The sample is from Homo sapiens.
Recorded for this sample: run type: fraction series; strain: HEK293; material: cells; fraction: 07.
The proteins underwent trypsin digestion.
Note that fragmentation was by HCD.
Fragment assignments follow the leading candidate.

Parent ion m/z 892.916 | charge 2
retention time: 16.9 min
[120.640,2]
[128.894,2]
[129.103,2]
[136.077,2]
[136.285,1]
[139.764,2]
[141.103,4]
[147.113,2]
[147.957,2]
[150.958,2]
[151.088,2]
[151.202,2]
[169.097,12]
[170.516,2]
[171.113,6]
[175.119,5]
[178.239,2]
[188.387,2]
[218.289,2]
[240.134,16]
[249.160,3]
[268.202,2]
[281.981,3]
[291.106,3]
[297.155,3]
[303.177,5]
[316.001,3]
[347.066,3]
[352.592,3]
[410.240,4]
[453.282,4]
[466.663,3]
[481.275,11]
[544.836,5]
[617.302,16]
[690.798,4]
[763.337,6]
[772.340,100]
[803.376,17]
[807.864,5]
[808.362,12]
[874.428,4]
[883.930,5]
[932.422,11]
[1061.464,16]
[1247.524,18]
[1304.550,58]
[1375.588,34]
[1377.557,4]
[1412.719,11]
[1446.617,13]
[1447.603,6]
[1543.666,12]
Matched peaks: 772.340 is y14++, 1304.550 is y11+, 1375.588 is y12+, 1247.524 is y10+, 803.376 is y6+, 1061.464 is y8+, 617.302 is y5+, 240.134 is int. APA, 1446.617 is y13+, 169.097 is int. AP, 1543.666 is y14+, 932.422 is y7+, 481.275 is b6+, 171.113 is b2+, 763.337 is y14-H2O++, 807.864 is y15++, 175.119 is y1+, 303.177 is y2+, 453.282 is a6+, 410.240 is b5+, 141.103 is int. AP-CO, 297.155 is int. GAPA
Candidates, best first: {"LGAPAAGGEEEWGQQ[Deamidated]QR": "60%", "LGAPAAGGEEEWGQ[Deamidated]QQR": "35%"}
Protein match: Protein HEXIM1 (HEXIM1, O94992)
Location: 130-146
Observed mass: 1783.817 Da